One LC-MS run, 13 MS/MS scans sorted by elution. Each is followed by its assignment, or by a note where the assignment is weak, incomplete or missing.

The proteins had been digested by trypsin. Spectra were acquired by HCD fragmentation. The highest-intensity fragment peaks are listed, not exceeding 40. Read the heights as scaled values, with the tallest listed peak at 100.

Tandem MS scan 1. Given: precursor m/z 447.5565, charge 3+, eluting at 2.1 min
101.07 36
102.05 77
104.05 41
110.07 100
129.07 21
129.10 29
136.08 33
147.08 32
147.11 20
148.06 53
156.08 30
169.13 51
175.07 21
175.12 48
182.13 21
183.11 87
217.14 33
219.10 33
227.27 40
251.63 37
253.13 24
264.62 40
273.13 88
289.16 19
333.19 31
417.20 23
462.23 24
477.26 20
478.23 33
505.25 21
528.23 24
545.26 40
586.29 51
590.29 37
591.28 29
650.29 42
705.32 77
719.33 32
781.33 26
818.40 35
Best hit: QVASHINEETGR, 99%
Modifications: none | Chemical formula: C54H89N19O21 | Theoretical neutral mass: 1339.6480 Da | Share of listed intensity explained: 34%
Fragment assignments:
101.07 36 a1
102.05 77 imm E
104.05 41 n/a
110.07 100 imm H
129.07 21 n/a
129.10 29 n/a
136.08 33 n/a
147.08 32 n/a
147.11 20 n/a
148.06 53 n/a
156.08 30 n/a
169.13 51 n/a
175.07 21 n/a
175.12 48 y1
182.13 21 n/a
183.11 87 n/a
217.14 33 n/a
219.10 33 n/a
227.27 40 n/a
251.63 37 n/a
253.13 24 b5-18^2
264.62 40 n/a
273.13 88 n/a
289.16 19 n/a
333.19 31 y3
417.20 23 n/a
462.23 24 y4
477.26 20 n/a
478.23 33 y8^2
505.25 21 b5-18
528.23 24 n/a
545.26 40 n/a
586.29 51 n/a
590.29 37 n/a
591.28 29 y5
650.29 42 n/a
705.32 77 y6
719.33 32 n/a
781.33 26 n/a
818.40 35 y7

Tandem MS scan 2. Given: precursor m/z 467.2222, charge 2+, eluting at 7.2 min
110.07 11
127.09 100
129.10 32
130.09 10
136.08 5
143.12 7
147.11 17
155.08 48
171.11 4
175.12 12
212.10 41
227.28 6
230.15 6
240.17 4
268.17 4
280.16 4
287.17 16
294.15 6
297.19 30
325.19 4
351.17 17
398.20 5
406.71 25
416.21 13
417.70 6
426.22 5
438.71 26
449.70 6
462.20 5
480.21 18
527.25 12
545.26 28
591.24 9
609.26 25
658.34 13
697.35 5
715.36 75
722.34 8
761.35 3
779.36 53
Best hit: GPGLEEGM[+15.9949]K, 99%
Modifications: oxidation on M8 | Chemical formula: C38H64N10O15S | Theoretical neutral mass: 932.4273 Da | Share of listed intensity explained: 89%
Fragment assignments:
110.07 11 n/a
127.09 100 a2
129.10 32 y1-18
130.09 10 y1-17
136.08 5 n/a
143.12 7 internal GL-28
147.11 17 y1
155.08 48 b2
171.11 4 internal GL
175.12 12 n/a
212.10 41 b3
227.28 6 n/a
230.15 6 y2-64
240.17 4 n/a
268.17 4 internal PGL
280.16 4 n/a
287.17 16 y3-64
294.15 6 y2
297.19 30 a4
325.19 4 b4
351.17 17 y3
398.20 5 n/a
406.71 25 y8-64^2
416.21 13 y4-64
417.70 6 n/a
426.22 5 n/a
438.71 26 y8^2
449.70 6 n/a
462.20 5 y4-18
480.21 18 y4
527.25 12 n/a
545.26 28 y5-64
591.24 9 y5-18
609.26 25 y5
658.34 13 y6-64
697.35 5 n/a
715.36 75 y7-64
722.34 8 y6
761.35 3 y7-18
779.36 53 y7

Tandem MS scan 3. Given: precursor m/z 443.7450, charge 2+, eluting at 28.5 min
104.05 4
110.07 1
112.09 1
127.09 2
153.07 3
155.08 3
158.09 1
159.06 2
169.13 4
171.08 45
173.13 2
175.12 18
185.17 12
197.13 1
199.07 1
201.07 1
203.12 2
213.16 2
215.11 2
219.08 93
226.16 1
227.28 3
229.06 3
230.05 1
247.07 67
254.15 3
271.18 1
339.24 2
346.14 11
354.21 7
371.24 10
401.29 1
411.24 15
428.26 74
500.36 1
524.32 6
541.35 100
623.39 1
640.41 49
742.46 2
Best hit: DMVIGPVR, 99%
Modifications: none | Chemical formula: C38H67N11O11S | Theoretical neutral mass: 885.4742 Da | Share of listed intensity explained: 87%
Fragment assignments:
104.05 4 imm M
110.07 1 n/a
112.09 1 imm R-17
127.09 2 internal GP-28
153.07 3 n/a
155.08 3 internal GP
158.09 1 y1-17
159.06 2 n/a
169.13 4 internal PV-28
171.08 45 n/a
173.13 2 n/a
175.12 18 y1
185.17 12 internal VI-28
197.13 1 internal PV
199.07 1 n/a
201.07 1 n/a
203.12 2 n/a
213.16 2 internal VI
215.11 2 n/a
219.08 93 a2
226.16 1 n/a
227.28 3 n/a
229.06 3 b2-18
230.05 1 n/a
247.07 67 b2
254.15 3 internal GPV
271.18 1 y5^2
339.24 2 n/a
346.14 11 b3
354.21 7 y3-17
371.24 10 y3
401.29 1 n/a
411.24 15 y4-17
428.26 74 y4
500.36 1 n/a
524.32 6 y5-17
541.35 100 y5
623.39 1 y6-17
640.41 49 y6
742.46 2 n/a

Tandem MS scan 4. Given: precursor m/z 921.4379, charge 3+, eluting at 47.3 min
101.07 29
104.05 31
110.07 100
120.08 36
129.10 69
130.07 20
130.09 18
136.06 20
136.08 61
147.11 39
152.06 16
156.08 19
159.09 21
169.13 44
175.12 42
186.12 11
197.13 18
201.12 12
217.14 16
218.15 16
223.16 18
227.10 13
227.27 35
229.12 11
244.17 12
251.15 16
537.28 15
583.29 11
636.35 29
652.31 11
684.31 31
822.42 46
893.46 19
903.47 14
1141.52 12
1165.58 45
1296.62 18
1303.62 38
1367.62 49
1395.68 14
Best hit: NATHLVWATGGGMVPEEEM[+15.9949]NQYLAK, 90%
Modifications: oxidation on M19 | Chemical formula: C120H184N32O39S2 | Theoretical neutral mass: 2761.2840 Da | Share of listed intensity explained: 76%
Fragment assignments:
101.07 29 imm Q
104.05 31 imm M
110.07 100 imm H
120.08 36 n/a
129.10 69 y1-18
130.07 20 n/a
130.09 18 y1-17
136.06 20 n/a
136.08 61 imm Y
147.11 39 y1
152.06 16 n/a
156.08 19 n/a
159.09 21 imm W
169.13 44 internal VP-28
175.12 42 n/a
186.12 11 n/a
197.13 18 internal VP
201.12 12 y2-17
217.14 16 n/a
218.15 16 y2
223.16 18 internal HL-28
227.10 13 internal PE
227.27 35 n/a
229.12 11 n/a
244.17 12 n/a
251.15 16 internal HL
537.28 15 b5
583.29 11 b12^2
636.35 29 b6
652.31 11 n/a
684.31 31 y11^2
822.42 46 b7
893.46 19 b8
903.47 14 n/a
1141.52 12 y9
1165.58 45 b12
1296.62 18 b13
1303.62 38 y11-64
1367.62 49 y11
1395.68 14 b14

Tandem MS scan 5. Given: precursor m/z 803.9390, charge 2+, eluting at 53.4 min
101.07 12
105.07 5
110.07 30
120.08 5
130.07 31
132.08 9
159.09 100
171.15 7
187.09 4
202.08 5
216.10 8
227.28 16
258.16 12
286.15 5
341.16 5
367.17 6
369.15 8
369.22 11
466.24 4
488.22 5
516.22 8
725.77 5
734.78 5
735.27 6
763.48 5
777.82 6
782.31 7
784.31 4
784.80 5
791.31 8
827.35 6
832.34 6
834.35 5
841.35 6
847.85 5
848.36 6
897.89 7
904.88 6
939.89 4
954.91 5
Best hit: ALVAENMDLPAIPPR, 60%; anything else, 40%
Fragment assignments:
101.07 12 n/a
105.07 5 n/a
110.07 30 n/a
120.08 5 n/a
130.07 31 n/a
132.08 9 n/a
159.09 100 n/a
171.15 7 n/a
187.09 4 n/a
202.08 5 n/a
216.10 8 n/a
227.28 16 n/a
258.16 12 n/a
286.15 5 n/a
341.16 5 n/a
367.17 6 n/a
369.15 8 n/a
369.22 11 y3
466.24 4 n/a
488.22 5 n/a
516.22 8 n/a
725.77 5 n/a
734.78 5 n/a
735.27 6 n/a
763.48 5 y7
777.82 6 n/a
782.31 7 n/a
784.31 4 n/a
784.80 5 n/a
791.31 8 n/a
827.35 6 b8-17
832.34 6 n/a
834.35 5 n/a
841.35 6 n/a
847.85 5 n/a
848.36 6 n/a
897.89 7 n/a
904.88 6 n/a
939.89 4 n/a
954.91 5 n/a

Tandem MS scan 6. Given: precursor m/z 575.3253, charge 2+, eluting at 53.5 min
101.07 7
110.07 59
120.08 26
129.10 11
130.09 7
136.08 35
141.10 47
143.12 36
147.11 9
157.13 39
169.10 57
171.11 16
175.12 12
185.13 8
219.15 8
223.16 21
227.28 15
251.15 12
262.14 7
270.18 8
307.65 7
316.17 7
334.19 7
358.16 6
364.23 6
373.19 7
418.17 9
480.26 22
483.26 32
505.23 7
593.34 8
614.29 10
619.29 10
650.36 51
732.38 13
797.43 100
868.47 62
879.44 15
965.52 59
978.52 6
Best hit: AIPAFGLGTFR, 99%
Modifications: none | Chemical formula: C55H84N14O13 | Theoretical neutral mass: 1148.6342 Da | Share of listed intensity explained: 67%
Fragment assignments:
101.07 7 n/a
110.07 59 n/a
120.08 26 imm F
129.10 11 n/a
130.09 7 n/a
136.08 35 n/a
141.10 47 internal PA-28
143.12 36 internal GL-28
147.11 9 n/a
157.13 39 a2
169.10 57 internal PA
171.11 16 internal GL
175.12 12 y1
185.13 8 b2
219.15 8 n/a
223.16 21 n/a
227.28 15 n/a
251.15 12 n/a
262.14 7 n/a
270.18 8 n/a
307.65 7 n/a
316.17 7 internal PAF
334.19 7 n/a
358.16 6 n/a
364.23 6 n/a
373.19 7 internal PAFG
418.17 9 n/a
480.26 22 y4
483.26 32 y9^2
505.23 7 n/a
593.34 8 y5
614.29 10 n/a
619.29 10 n/a
650.36 51 y6
732.38 13 n/a
797.43 100 y7
868.47 62 y8
879.44 15 n/a
965.52 59 y9
978.52 6 n/a

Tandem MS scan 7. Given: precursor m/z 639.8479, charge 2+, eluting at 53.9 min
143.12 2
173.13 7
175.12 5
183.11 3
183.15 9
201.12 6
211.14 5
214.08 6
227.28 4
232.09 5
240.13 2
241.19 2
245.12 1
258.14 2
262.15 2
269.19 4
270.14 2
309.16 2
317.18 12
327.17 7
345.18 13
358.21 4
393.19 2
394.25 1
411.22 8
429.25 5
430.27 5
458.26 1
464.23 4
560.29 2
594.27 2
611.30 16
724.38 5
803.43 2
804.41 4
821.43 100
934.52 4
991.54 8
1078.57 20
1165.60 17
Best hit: ISSGLPIFAMSR, 99%
Modifications: none | Chemical formula: C57H95N15O16S | Theoretical neutral mass: 1277.6802 Da | Share of listed intensity explained: 95%
Fragment assignments:
143.12 2 n/a
173.13 7 a2
175.12 5 y1
183.11 3 b2-18
183.15 9 internal LP-28
201.12 6 b2
211.14 5 internal LP
214.08 6 internal SSG-18
227.28 4 n/a
232.09 5 internal SSG
240.13 2 internal SGL-18
241.19 2 n/a
245.12 1 y2-17
258.14 2 internal SGL
262.15 2 y2
269.19 4 n/a
270.14 2 b3-18
309.16 2 n/a
317.18 12 a4
327.17 7 b4-18
345.18 13 b4
358.21 4 internal PIF
393.19 2 y3
394.25 1 n/a
411.22 8 y7^2
429.25 5 internal PIFA
430.27 5 a5
458.26 1 b5
464.23 4 y4
560.29 2 internal PIFAM
594.27 2 y5-17
611.30 16 y5
724.38 5 y6
803.43 2 y7-18
804.41 4 y7-17
821.43 100 y7
934.52 4 y8
991.54 8 y9
1078.57 20 y10
1165.60 17 y11

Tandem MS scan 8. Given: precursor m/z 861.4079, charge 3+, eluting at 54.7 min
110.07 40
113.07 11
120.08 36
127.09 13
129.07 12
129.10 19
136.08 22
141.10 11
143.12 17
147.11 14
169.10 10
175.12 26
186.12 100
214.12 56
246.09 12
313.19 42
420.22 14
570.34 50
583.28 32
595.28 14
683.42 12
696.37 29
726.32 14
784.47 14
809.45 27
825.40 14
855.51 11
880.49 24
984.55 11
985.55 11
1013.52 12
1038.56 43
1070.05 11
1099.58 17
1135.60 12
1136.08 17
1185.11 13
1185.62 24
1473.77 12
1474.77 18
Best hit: ETHNLMVGGTADNGFGTALLYSGTR, 90%
Modifications: none | Chemical formula: C110H172N32O38S | Theoretical neutral mass: 2581.2231 Da | Share of listed intensity explained: 37%
Fragment assignments:
110.07 40 imm H
113.07 11 n/a
120.08 36 imm F
127.09 13 n/a
129.07 12 n/a
129.10 19 n/a
136.08 22 imm Y
141.10 11 n/a
143.12 17 n/a
147.11 14 n/a
169.10 10 n/a
175.12 26 y1
186.12 100 n/a
214.12 56 n/a
246.09 12 n/a
313.19 42 n/a
420.22 14 y4
570.34 50 n/a
583.28 32 y5
595.28 14 b5
683.42 12 n/a
696.37 29 y6
726.32 14 b6
784.47 14 n/a
809.45 27 y7
825.40 14 b7
855.51 11 n/a
880.49 24 y8
984.55 11 n/a
985.55 11 n/a
1013.52 12 n/a
1038.56 43 y10
1070.05 11 n/a
1099.58 17 n/a
1135.60 12 n/a
1136.08 17 n/a
1185.11 13 n/a
1185.62 24 n/a
1473.77 12 n/a
1474.77 18 n/a
Probable second peptide in the scan: NVVMITAQNHGFAVDEATLPANLR, 3+, precursor 861.11. Ions: 214.12 (b2), 313.19 (b3), 570.34 (y5), 683.42 (y6), 784.47 (y7), 855.51 (y8), 984.55 (y9), 1099.58 (y10), 1473.77 (y14)

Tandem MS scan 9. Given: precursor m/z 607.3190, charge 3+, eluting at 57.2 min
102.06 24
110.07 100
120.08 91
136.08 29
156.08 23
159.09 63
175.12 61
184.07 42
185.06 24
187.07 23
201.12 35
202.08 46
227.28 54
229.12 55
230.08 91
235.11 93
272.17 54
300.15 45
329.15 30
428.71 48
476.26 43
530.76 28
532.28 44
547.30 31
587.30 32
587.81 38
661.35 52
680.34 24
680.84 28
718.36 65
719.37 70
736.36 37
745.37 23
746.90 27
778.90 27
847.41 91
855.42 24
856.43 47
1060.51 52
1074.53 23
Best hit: LDAVVFTGGIGENAAMVR, 90%
Modifications: none | Chemical formula: C79H130N22O25S | Theoretical neutral mass: 1818.9298 Da | Share of listed intensity explained: 30%
Fragment assignments:
102.06 24 imm E
110.07 100 n/a
120.08 91 imm F
136.08 29 n/a
156.08 23 n/a
159.09 63 n/a
175.12 61 y1
184.07 42 n/a
185.06 24 n/a
187.07 23 n/a
201.12 35 a2
202.08 46 n/a
227.28 54 n/a
229.12 55 b2
230.08 91 n/a
235.11 93 n/a
272.17 54 n/a
300.15 45 b3
329.15 30 n/a
428.71 48 n/a
476.26 43 y4
530.76 28 n/a
532.28 44 n/a
547.30 31 y5
587.30 32 n/a
587.81 38 n/a
661.35 52 y6
680.34 24 n/a
680.84 28 n/a
718.36 65 n/a
719.37 70 n/a
736.36 37 n/a
745.37 23 n/a
746.90 27 n/a
778.90 27 n/a
847.41 91 y8
855.42 24 n/a
856.43 47 n/a
1060.51 52 n/a
1074.53 23 y11

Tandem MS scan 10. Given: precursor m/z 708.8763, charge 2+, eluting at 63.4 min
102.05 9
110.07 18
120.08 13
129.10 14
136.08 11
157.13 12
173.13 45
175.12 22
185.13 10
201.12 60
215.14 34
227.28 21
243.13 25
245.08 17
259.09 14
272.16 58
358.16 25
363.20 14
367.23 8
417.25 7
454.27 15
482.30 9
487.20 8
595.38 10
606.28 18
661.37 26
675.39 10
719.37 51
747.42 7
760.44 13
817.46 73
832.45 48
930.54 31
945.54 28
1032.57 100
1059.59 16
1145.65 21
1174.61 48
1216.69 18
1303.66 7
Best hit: LEDELGVMLLER, 99%
Modifications: none | Chemical formula: C61H105N15O21S | Theoretical neutral mass: 1415.7330 Da | Share of listed intensity explained: 35%
Fragment assignments:
102.05 9 imm E
110.07 18 n/a
120.08 13 n/a
129.10 14 n/a
136.08 11 n/a
157.13 12 n/a
173.13 45 n/a
175.12 22 y1
185.13 10 n/a
201.12 60 n/a
215.14 34 a2
227.28 21 n/a
243.13 25 b2
245.08 17 n/a
259.09 14 n/a
272.16 58 n/a
358.16 25 b3
363.20 14 n/a
367.23 8 n/a
417.25 7 y3
454.27 15 n/a
482.30 9 n/a
487.20 8 b4
595.38 10 n/a
606.28 18 n/a
661.37 26 y5
675.39 10 n/a
719.37 51 n/a
747.42 7 n/a
760.44 13 y6
817.46 73 y7
832.45 48 n/a
930.54 31 y8
945.54 28 n/a
1032.57 100 n/a
1059.59 16 y9
1145.65 21 n/a
1174.61 48 y10
1216.69 18 n/a
1303.66 7 y11
Probable second peptide in the scan: SLAISLILQDTSR, 2+, precursor 708.91. Ions: 201.12 (b2), 272.16 (b3), 363.20 (y3), 606.28 (y5), 719.37 (y6), 832.45 (y7), 945.54 (y8), 1032.57 (y9), 1145.65 (y10), 1216.69 (y11)

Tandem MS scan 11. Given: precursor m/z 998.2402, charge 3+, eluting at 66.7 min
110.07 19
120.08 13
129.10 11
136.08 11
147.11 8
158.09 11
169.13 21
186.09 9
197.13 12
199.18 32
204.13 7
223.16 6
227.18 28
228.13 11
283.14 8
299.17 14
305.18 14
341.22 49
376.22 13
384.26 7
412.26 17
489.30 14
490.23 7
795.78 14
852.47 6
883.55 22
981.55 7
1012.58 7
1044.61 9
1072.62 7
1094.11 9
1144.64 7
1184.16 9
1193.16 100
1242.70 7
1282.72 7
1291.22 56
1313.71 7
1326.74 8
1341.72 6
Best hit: ILNAPVPTYQTLIVRPGDLQQSVLATGK, 90%
Modifications: none | Chemical formula: C135H226N36O40 | Theoretical neutral mass: 2991.6757 Da | Share of listed intensity explained: 84%
Fragment assignments:
110.07 19 n/a
120.08 13 n/a
129.10 11 y1-18
136.08 11 imm Y
147.11 8 y1
158.09 11 internal NA-28
169.13 21 internal PV-28
186.09 9 internal NA
197.13 12 internal PV
199.18 32 a2
204.13 7 y2
223.16 6 n/a
227.18 28 b2
228.13 11 internal LN
283.14 8 internal NAP
299.17 14 internal LNA
305.18 14 y3
341.22 49 b3
376.22 13 y4
384.26 7 a4
412.26 17 b4
489.30 14 y5
490.23 7 internal PTYQ
795.78 14 n/a
852.47 6 n/a
883.55 22 n/a
981.55 7 n/a
1012.58 7 y19^2
1044.61 9 y10
1072.62 7 n/a
1094.11 9 y20^2
1144.64 7 y21^2
1184.16 9 y22-18^2
1193.16 100 y22^2
1242.70 7 y23^2
1282.72 7 y24-17^2
1291.22 56 y24^2
1313.71 7 y13
1326.74 8 y25^2
1341.72 6 n/a

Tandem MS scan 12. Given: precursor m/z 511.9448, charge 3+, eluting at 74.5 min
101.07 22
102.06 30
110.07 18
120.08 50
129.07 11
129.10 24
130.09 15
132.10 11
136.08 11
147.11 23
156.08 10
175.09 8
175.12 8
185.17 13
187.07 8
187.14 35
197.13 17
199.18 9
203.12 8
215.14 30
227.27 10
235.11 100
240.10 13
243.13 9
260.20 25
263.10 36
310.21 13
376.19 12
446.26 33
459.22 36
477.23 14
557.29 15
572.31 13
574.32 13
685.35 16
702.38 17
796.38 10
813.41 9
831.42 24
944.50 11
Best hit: DFLTLLEQQGELK, 99%
Modifications: none | Chemical formula: C69H112N16O23 | Theoretical neutral mass: 1532.8086 Da | Share of listed intensity explained: 80%
Fragment assignments:
101.07 22 imm Q
102.06 30 imm E
110.07 18 n/a
120.08 50 imm F
129.07 11 n/a
129.10 24 y1-18
130.09 15 y1-17
132.10 11 n/a
136.08 11 n/a
147.11 23 y1
156.08 10 n/a
175.09 8 n/a
175.12 8 n/a
185.17 13 n/a
187.07 8 internal GE
187.14 35 internal LT-28
197.13 17 internal LT-18
199.18 9 n/a
203.12 8 n/a
215.14 30 internal LT
227.27 10 n/a
235.11 100 a2
240.10 13 n/a
243.13 9 internal LE
260.20 25 y2
263.10 36 b2
310.21 13 n/a
376.19 12 b3
446.26 33 y4
459.22 36 b4-18
477.23 14 b4
557.29 15 y5-17
572.31 13 b5-18
574.32 13 y5
685.35 16 y6-17
702.38 17 y6
796.38 10 n/a
813.41 9 y7-18
831.42 24 y7
944.50 11 y8

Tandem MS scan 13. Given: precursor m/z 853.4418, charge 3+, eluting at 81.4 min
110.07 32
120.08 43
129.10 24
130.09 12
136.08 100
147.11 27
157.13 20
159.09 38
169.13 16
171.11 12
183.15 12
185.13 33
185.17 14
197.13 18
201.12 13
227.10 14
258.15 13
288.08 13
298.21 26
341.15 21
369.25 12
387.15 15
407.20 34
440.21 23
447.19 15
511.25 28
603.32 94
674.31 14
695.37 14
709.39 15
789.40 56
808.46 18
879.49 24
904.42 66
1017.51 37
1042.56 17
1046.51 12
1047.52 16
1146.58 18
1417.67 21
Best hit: LAIAPENVAYVGDDLIDWPVMEK, 90%
Modifications: none | Chemical formula: C117H180N26O36S | Theoretical neutral mass: 2557.2774 Da | Share of listed intensity explained: 82%
Fragment assignments:
110.07 32 n/a
120.08 43 n/a
129.10 24 y1-18
130.09 12 y1-17
136.08 100 imm Y
147.11 27 y1
157.13 20 a2
159.09 38 imm W
169.13 16 internal PV-28
171.11 12 internal VA
183.15 12 n/a
185.13 33 b2
185.17 14 n/a
197.13 18 internal PV
201.12 13 n/a
227.10 14 internal PE
258.15 13 y2-18
288.08 13 internal GDD
298.21 26 b3
341.15 21 internal PEN
369.25 12 b4
387.15 15 internal VGDD
407.20 34 y3
440.21 23 internal PENV
447.19 15 n/a
511.25 28 internal PENVA
603.32 94 y5
674.31 14 internal PENVAY
695.37 14 n/a
709.39 15 b7
789.40 56 y6
808.46 18 b8
879.49 24 b9
904.42 66 y7
1017.51 37 y8
1042.56 17 b10
1046.51 12 n/a
1047.52 16 n/a
1146.58 18 n/a
1417.67 21 y12